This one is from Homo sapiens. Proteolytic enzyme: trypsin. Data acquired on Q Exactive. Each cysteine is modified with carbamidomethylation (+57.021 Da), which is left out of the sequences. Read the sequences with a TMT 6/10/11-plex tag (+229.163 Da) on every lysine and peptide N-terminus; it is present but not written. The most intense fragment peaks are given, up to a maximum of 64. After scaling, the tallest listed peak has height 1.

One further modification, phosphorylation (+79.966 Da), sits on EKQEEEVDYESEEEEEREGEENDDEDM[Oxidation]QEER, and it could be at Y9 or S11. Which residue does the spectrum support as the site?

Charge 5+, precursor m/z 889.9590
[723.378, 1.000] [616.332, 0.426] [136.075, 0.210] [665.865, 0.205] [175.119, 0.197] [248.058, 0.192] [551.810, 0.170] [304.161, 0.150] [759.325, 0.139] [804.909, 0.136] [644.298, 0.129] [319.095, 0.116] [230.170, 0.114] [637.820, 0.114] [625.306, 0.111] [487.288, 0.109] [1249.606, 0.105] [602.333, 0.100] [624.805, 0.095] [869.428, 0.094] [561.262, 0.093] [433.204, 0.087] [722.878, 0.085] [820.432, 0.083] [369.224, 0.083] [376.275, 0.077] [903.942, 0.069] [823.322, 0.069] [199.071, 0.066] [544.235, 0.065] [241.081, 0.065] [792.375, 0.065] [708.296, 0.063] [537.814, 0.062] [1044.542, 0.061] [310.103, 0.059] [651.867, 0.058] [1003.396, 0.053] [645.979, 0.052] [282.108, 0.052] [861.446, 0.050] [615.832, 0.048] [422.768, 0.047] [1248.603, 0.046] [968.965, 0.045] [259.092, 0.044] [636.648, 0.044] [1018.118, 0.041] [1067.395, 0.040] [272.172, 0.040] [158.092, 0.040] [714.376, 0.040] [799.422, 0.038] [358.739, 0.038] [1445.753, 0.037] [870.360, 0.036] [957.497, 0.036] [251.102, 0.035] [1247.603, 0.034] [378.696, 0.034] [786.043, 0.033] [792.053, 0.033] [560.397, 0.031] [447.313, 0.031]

Localized to S11: EKQEEEVDYES[Phospho]EEEEEREGEENDDEDM[Oxidation]QEER. The site that agrees with b9++ at 804.909 and b10++ at 869.428 is S11 and not Y9.

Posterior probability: 0.98
Fragment annotation: y1+ at 175.119 | y2+ at 304.161 | y3+ at 433.204 | y4+ at 561.262 | y5+ at 708.296 | y6+ at 823.322 | y8+ at 1067.395 | b2++ at 358.739 | b3++ at 422.768 | b4++ at 487.288 | b5++ at 551.810 | b6++ at 616.332 | b7++ at 665.865 | b8+ at 1445.753 | b8++ at 723.378 | b9++ at 804.909 | b10++ at 869.428 | y1-NH3+ at 158.092 | y4-NH3+ at 544.235 | y5-CH4SO+ at 644.298 | y6-CH4SO+ at 759.325 | y8-CH4SO+ at 1003.396 | b8-H2O++ at 714.376 | b11-H3PO4++ at 903.942 | precursor-H3PO4^5 at 870.360 | int(EE-H2O) at 241.081 | int(EE) at 259.092 | imm(Y) at 136.075 | intact tag at 230.170